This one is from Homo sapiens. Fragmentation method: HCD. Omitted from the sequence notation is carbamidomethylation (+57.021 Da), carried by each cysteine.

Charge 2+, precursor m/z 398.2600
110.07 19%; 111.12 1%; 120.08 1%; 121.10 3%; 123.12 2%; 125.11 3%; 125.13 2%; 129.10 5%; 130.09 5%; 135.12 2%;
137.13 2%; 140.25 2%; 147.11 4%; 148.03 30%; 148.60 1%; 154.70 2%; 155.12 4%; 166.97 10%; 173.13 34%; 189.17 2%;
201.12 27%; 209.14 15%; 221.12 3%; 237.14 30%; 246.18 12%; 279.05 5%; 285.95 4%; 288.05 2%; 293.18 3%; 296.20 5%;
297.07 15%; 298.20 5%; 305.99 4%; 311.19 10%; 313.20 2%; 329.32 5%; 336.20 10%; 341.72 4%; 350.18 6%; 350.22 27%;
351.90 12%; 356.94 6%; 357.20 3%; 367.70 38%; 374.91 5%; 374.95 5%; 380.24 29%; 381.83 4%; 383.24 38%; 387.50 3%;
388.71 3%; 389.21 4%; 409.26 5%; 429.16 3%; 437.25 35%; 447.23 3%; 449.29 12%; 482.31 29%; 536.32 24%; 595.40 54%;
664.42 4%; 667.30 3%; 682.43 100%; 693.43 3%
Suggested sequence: LSIVHVK (0.50) / LSLVHVK (0.50)
Observed mass: 794.505 Da
Identified fragments for the first candidate:
110.07 19% [imm. H]; 111.12 1% [?]; 120.08 1% [?]; 121.10 3% [?]; 123.12 2% [?]; 125.11 3% [?]; 125.13 2% [?]; 129.10 5% [y1-H2O]; 130.09 5% [y1-NH3]; 135.12 2% [?];
137.13 2% [?]; 140.25 2% [?]; 147.11 4% [y1]; 148.03 30% [?]; 148.60 1% [?]; 154.70 2% [?]; 155.12 4% [?]; 166.97 10% [?]; 173.13 34% [a2]; 189.17 2% [?];
201.12 27% [b2]; 209.14 15% [internal VH-CO]; 221.12 3% [?]; 237.14 30% [internal VH]; 246.18 12% [y2]; 279.05 5% [?]; 285.95 4% [?]; 288.05 2% [?]; 293.18 3% [?]; 296.20 5% [b3-H2O];
297.07 15% [?]; 298.20 5% [y5(2+)]; 305.99 4% [?]; 311.19 10% [?]; 313.20 2% [?]; 329.32 5% [?]; 336.20 10% [internal VHV]; 341.72 4% [y6(2+)]; 350.18 6% [?]; 350.22 27% [internal IVH];
351.90 12% [?]; 356.94 6% [?]; 357.20 3% [?]; 367.70 38% [?]; 374.91 5% [?]; 374.95 5% [?]; 380.24 29% [?]; 381.83 4% [?]; 383.24 38% [y3]; 387.50 3% [?];
388.71 3% [?]; 389.21 4% [?]; 409.26 5% [?]; 429.16 3% [?]; 437.25 35% [internal SIVH]; 447.23 3% [?]; 449.29 12% [internal IVHV]; 482.31 29% [y4]; 536.32 24% [?]; 595.40 54% [y5];
664.42 4% [y6-H2O]; 667.30 3% [?]; 682.43 100% [y6]; 693.43 3% [?]